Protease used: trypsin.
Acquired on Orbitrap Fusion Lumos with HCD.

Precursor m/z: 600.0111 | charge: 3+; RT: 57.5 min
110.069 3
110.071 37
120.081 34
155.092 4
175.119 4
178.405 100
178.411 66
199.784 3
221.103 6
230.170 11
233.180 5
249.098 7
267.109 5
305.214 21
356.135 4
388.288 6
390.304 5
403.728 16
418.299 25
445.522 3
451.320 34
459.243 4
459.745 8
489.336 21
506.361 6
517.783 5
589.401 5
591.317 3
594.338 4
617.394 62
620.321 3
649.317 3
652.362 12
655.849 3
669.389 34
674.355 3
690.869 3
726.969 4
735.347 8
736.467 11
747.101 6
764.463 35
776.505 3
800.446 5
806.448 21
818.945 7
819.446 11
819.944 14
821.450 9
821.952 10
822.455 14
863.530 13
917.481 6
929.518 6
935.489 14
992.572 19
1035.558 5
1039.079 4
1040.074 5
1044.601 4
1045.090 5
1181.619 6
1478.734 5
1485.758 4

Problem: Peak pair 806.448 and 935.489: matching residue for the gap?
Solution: They sit 129.041 apart, and that matches glutamate (E) (residue mass 129.043).

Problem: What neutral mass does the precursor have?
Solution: The value is 1797.011 Da, the product of (m/z − 1.00728) and 3.

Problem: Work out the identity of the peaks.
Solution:
m/z 451.32: y1 +K[TMTpro]
m/z 669.39: y2 +W[Dioxidation]
m/z 806.45: y3 +H
m/z 403.73: y3^2+
m/z 935.49: y4 +E
m/z 517.78: y5^2+ +V
m/z 1181.62: y6 +F
m/z 591.32: y6^2+
m/z 690.87: y8^2+ +AQ
m/z 418.30: b1 +[TMTpro]-L
m/z 489.34: b2 +A
m/z 617.39: b3 +Q
m/z 764.46: b4 +F
m/z 863.53: b5 +V
m/z 992.57: b6 +E
m/z 674.36: b8^2+ +HW[Dioxidation]
m/z 652.36: y2-NH3
m/z 917.48: y4-H2O
m/z 459.24: y4-H2O^2+
m/z 390.30: a1
m/z 589.40: a3
m/z 736.47: a4
m/z 594.34: prec-NH3^3+
m/z 249.10: internal EH-H2O
m/z 267.11: internal EH
m/z 356.14: internal HW[Dioxidation]
m/z 110.07: H immonium
m/z 120.08: F immonium
m/z 305.21: tag ion

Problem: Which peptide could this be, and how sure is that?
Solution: [TMTpro]-LAQFVEHW[Dioxidation]K[TMTpro]
Chance of being right: 90%